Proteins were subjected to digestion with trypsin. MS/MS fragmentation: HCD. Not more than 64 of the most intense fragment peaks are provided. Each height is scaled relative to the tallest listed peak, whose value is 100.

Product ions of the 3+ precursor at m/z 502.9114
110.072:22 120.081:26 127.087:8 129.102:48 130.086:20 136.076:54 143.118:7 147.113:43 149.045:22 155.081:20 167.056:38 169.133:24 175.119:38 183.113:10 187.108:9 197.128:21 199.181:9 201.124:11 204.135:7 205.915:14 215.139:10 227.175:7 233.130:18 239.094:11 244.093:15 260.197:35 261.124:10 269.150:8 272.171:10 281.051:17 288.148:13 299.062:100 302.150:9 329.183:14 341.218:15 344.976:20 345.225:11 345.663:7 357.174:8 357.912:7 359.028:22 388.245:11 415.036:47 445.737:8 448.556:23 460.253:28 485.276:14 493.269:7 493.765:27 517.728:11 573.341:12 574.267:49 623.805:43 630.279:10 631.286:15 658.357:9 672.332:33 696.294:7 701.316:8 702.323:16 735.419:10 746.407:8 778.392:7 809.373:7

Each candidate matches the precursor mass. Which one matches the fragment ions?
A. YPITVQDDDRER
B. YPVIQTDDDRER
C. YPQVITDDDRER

B (YPVIQTDDDRER). Number of matched b and y ions: 6 for A, 8 for B and 6 for C.

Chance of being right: 99%
Interpreted peaks: immonium Y = 136.08, y1 = 175.12, a2 = 233.13, b2 = 261.12, y4^2+ = 288.15, int. VIQ = 341.22, y5^2+ = 345.66, y11^3+ = 448.56, y8^2+ = 517.73, y9^2+ = 574.27, y10^2+ = 623.81, y11^2+ = 672.33